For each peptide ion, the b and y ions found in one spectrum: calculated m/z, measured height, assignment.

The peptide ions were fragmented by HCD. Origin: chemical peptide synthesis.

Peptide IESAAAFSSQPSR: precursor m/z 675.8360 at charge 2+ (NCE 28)
175.119 (rel. int. 12) y1
243.134 (rel. int. 56) b2
330.166 (rel. int. 17) b3
359.204 (rel. int. 41) y3
472.240 (rel. int. 22) b5
574.294 (rel. int. 28) y5
661.326 (rel. int. 69) y6
808.395 (rel. int. 82) y7
879.432 (rel. int. 100) y8
950.469 (rel. int. 61) y9
1021.506 (rel. int. 21) y10
1108.538 (rel. int. 56) y11

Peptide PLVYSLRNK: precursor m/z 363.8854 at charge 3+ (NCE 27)
147.113 (rel. int. 14) y1
211.144 (rel. int. 38) b2
261.156 (rel. int. 4) y2
310.213 (rel. int. 13) b3
390.722 (rel. int. 55) y6^2
417.257 (rel. int. 9) y3
440.256 (rel. int. 59) y7^2
473.276 (rel. int. 6) b4
496.798 (rel. int. 39) y8^2
530.341 (rel. int. 14) y4
617.373 (rel. int. 71) y5
780.436 (rel. int. 100) y6
879.505 (rel. int. 8) y7

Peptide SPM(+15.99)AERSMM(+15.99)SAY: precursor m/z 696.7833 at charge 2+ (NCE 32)
182.081 (rel. int. 100) y1
185.092 (rel. int. 23) b2
253.118 (rel. int. 32) y2
332.127 (rel. int. 13) b3
340.150 (rel. int. 5) y3
388.174 (rel. int. 9) b7^2
403.165 (rel. int. 17) b4
453.694 (rel. int. 17) b8^2
487.186 (rel. int. 4) y4
495.705 (rel. int. 14) y8^2
527.212 (rel. int. 98) b9^2
570.728 (rel. int. 35) b10^2
606.246 (rel. int. 7) b11^2
653.267 (rel. int. 18) y11^2
775.340 (rel. int. 18) b7
861.359 (rel. int. 12) y7
906.381 (rel. int. 44) b8
990.402 (rel. int. 24) y8
1053.416 (rel. int. 27) b9
1061.439 (rel. int. 43) y9
1140.448 (rel. int. 14) b10
1208.474 (rel. int. 20) y10
1211.485 (rel. int. 11) b11

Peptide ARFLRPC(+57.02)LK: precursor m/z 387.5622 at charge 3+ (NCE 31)
147.113 (rel. int. 26) y1
228.146 (rel. int. 13) b2
259.144 (rel. int. 4) y4^2
260.197 (rel. int. 5) y2
322.703 (rel. int. 39) b5^2
337.194 (rel. int. 1) y5^2
371.230 (rel. int. 14) b6^2
375.214 (rel. int. 14) b3
393.736 (rel. int. 3) y6^2
420.228 (rel. int. 7) y3
451.245 (rel. int. 100) b7^2
467.271 (rel. int. 13) y7^2
488.298 (rel. int. 13) b4
507.787 (rel. int. 16) b8^2
644.399 (rel. int. 2) b5
673.381 (rel. int. 1) y5
741.452 (rel. int. 1) b6
786.465 (rel. int. 1) y6
901.482 (rel. int. 3) b7
933.534 (rel. int. 1) y7

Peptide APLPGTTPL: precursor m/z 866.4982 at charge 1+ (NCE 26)
169.097 (rel. int. 1) b2
229.155 (rel. int. 4) y2
282.181 (rel. int. 2) b3
330.202 (rel. int. 3) y3
379.234 (rel. int. 2) b4
436.255 (rel. int. 2) b5
537.303 (rel. int. 8) b6
585.324 (rel. int. 100) y6
638.351 (rel. int. 43) b7
698.408 (rel. int. 8) y7
735.404 (rel. int. 1) b8
795.461 (rel. int. 2) y8

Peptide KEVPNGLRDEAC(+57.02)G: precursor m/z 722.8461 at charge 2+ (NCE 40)
236.070 (rel. int. 12) y2
258.145 (rel. int. 16) b2
307.107 (rel. int. 1) y3
357.213 (rel. int. 27) b3
436.150 (rel. int. 1) y4
454.266 (rel. int. 1) b4
505.275 (rel. int. 1) b9^2
544.743 (rel. int. 5) y10^2
569.796 (rel. int. 1) b10^2
594.277 (rel. int. 1) y11^2
605.315 (rel. int. 1) b11^2
685.330 (rel. int. 1) b12^2
707.278 (rel. int. 4) y6
820.362 (rel. int. 2) y7
877.383 (rel. int. 9) y8
991.426 (rel. int. 12) y9
1009.543 (rel. int. 1) b9
1088.479 (rel. int. 100) y10
1138.585 (rel. int. 1) b10
1187.547 (rel. int. 13) y11
1209.622 (rel. int. 1) b11
1316.590 (rel. int. 4) y12

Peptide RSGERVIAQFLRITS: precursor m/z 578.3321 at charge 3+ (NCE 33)
106.050 (rel. int. 45) y1
207.098 (rel. int. 43) y2
293.656 (rel. int. 65) b5^2
343.191 (rel. int. 18) b6^2
430.204 (rel. int. 25) b4
435.251 (rel. int. 24) b8^2
476.283 (rel. int. 16) y4
499.281 (rel. int. 57) b9^2
572.815 (rel. int. 77) b10^2
589.367 (rel. int. 30) y5
629.357 (rel. int. 36) b11^2
652.396 (rel. int. 33) y11^2
736.435 (rel. int. 61) y6
745.428 (rel. int. 35) y13^2
788.944 (rel. int. 100) y14^2
864.494 (rel. int. 41) y7
935.531 (rel. int. 65) y8
1048.615 (rel. int. 23) y9
1147.683 (rel. int. 21) y10